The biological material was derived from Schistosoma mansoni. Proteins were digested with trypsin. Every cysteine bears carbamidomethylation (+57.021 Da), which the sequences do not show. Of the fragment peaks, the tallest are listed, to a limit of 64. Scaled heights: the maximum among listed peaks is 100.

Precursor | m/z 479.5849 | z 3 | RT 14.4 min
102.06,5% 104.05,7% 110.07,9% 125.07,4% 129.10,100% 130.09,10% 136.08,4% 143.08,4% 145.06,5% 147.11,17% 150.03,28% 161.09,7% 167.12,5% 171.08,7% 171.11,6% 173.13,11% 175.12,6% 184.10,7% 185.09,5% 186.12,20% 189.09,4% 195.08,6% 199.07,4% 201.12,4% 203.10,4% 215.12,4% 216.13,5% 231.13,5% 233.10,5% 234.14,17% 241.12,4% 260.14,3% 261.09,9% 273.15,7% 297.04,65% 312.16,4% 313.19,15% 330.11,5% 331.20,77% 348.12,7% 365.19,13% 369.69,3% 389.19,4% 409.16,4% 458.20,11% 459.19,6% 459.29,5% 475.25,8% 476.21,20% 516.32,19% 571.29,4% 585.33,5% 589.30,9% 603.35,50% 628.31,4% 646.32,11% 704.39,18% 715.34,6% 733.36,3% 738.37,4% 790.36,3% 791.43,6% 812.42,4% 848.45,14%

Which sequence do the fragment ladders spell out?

Precursor (3+) at m/z 479.5849: neutral mass 1435.733 Da.

The y ladder begins at 19.018 (water plus a proton) and is read from the C-terminus:
y1 147.11: +128.09 = K
y2 234.14: +87.03 = S
y3 331.20: +97.06 = P
y4 459.29: +128.09 = K
y5 516.32: +57.03 = G
y6 603.35: +87.03 = S
y7 704.39: +101.04 = T
y8 791.43: +87.04 = S
y9 848.45: +57.02 = G
Delta (MH+ - last y): 588.29 = unidentified residues

Reading from the N-terminal end, the b series starts at a proton (1.007):
b2 260.14: +259.13 = perhaps K + M (order unknown)
b3 389.19: +129.05 = E
b4 476.21: +87.02 = S
b5 589.30: +113.09 = L/I
b6 646.32: +57.02 = G
b7 733.36: +87.04 = S

Combined: (259.13 Da)ESLGSTSGKPSK. These steps give only the mass of each gap. L is written for L/I.

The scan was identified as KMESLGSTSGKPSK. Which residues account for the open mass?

259.13: KM, 259.135 by calculation
Its calculated mass is 1435.734 Da, and the precursor gives 1435.733.

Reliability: 0.99
Fragment matches: [(102.06, "imm. E"), (104.05, "imm. M"), (129.10, "y1-H2O"), (130.09, "y1-NH3"), (145.06, "internal GS"), (147.11, "y1"), (161.09, "internal ST-CO"), (171.08, "internal ST-H2O"), (171.11, "internal LG"), (173.13, "internal SL-CO"), (185.09, "internal PS"), (186.12, "internal GK"), (189.09, "internal ST"), (201.12, "internal SL"), (216.13, "y2-H2O"), (233.10, "internal ME-CO"), (234.14, "y2"), (260.14, "b2"), (261.09, "internal ME"), (273.15, "internal SGK"), (313.19, "y3-H2O"), (330.11, "internal MES-H2O"), (331.20, "y3"), (348.12, "internal MES"), (389.19, "b3"), (458.20, "b4-H2O"), (459.19, "b4-NH3"), (459.29, "y4"), (476.21, "b4"), (516.32, "y5"), (571.29, "b5-H2O"), (585.33, "y6-H2O"), (589.30, "b5"), (603.35, "y6"), (628.31, "b6-H2O"), (646.32, "b6"), (704.39, "y7"), (715.34, "b7-H2O"), (733.36, "b7"), (791.43, "y8"), (848.45, "y9")]